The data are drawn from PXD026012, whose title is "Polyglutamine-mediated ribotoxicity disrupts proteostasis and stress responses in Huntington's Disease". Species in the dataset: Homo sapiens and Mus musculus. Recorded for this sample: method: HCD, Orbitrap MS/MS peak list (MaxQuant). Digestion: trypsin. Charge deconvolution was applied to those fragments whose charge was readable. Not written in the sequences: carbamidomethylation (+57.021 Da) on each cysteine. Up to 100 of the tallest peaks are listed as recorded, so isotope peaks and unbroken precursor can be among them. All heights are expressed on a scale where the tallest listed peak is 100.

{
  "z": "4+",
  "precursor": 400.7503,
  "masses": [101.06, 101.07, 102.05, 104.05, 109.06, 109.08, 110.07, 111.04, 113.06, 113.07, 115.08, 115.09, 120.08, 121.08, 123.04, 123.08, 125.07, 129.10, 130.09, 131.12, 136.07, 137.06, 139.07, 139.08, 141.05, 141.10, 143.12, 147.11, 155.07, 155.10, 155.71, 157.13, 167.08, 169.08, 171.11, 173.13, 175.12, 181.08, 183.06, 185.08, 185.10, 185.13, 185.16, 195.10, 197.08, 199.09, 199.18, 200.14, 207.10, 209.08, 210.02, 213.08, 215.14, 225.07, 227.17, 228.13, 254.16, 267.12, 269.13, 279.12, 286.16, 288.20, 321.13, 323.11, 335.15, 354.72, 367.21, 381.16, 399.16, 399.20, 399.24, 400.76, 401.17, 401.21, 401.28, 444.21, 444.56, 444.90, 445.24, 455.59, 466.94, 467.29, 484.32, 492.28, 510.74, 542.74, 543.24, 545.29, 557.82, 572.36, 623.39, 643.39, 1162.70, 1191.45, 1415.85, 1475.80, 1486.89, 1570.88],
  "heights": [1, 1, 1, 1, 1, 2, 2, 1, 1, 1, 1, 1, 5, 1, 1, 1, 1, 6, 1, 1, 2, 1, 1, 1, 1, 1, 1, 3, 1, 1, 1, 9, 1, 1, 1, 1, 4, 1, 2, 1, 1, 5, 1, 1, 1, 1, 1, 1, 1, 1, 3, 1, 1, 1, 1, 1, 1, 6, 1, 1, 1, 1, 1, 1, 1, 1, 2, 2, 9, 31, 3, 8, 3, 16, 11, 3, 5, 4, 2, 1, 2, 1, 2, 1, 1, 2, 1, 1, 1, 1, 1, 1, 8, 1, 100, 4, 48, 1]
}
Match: IAPRPASGPIRPIVR [0.90]
Precursor mass error: -0.7 ppm; Intensity explained: 50%; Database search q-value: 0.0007
Fragment annotation: 157.13 [a2], 175.12 [y1], 185.13 [b2], 254.16 [internal PR], 354.72 [y13^4], 484.32 [y4], 623.39 [y5-NH3], 1162.70 [y11], 1415.85 [y13], 1486.89 [y14]